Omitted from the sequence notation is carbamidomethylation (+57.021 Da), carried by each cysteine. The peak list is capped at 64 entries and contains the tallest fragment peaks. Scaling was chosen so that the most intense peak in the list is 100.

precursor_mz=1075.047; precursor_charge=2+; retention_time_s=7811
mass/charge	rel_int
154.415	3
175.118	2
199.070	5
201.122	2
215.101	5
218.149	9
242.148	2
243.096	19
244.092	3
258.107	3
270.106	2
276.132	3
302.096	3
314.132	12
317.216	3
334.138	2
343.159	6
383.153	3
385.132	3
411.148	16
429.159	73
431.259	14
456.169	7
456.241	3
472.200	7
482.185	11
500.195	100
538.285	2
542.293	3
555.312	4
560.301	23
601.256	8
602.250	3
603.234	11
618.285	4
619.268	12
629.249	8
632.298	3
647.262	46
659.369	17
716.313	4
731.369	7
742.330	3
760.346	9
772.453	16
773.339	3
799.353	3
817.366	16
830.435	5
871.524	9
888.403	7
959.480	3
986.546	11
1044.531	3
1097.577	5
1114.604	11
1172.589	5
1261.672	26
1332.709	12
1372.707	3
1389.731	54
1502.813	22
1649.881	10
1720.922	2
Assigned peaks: 218.149 = y2; 317.216 = y3; 431.259 = y4; 560.301 = y5; 659.369 = y6; 772.453 = y7; 871.524 = y8; 986.546 = y9; 1114.604 = y10; 1261.672 = y11; 1332.709 = y12; 1389.731 = y13; 1502.813 = y14; 1649.881 = y15; 1720.922 = y16; 243.096 = b2; 314.132 = b3; 429.159 = b4; 500.195 = b5; 647.262 = b6; 760.346 = b7; 817.366 = b8; 888.403 = b9; 201.122 = y2-17; 542.293 = y5-18; 1097.577 = y10-17; 1372.707 = y13-17; 411.148 = b4-18; 482.185 = b5-18; 629.249 = b6-18; 742.330 = b7-18; 799.353 = b8-18; 215.101 = a2; 472.200 = a5; 619.268 = a6; 242.148 = LGA internal; 244.092 = QD internal; 258.107 = ADA internal; 276.132 = FQ internal; 302.096 = DAD internal; 334.138 = DAF internal; 343.159 = QDV internal; 456.241 = QDVL internal
Interpretation: (+26.02)-TDADAFLGAFQDVLVENVAK - probable
Monoisotopic mass: 2148.0739 Da; Explained intensity: 87%; Residues whose order the peaks leave open: T1-D2, A19-K20

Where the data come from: The protease used was trypsin. Measured on Q Exactive Plus (HCD).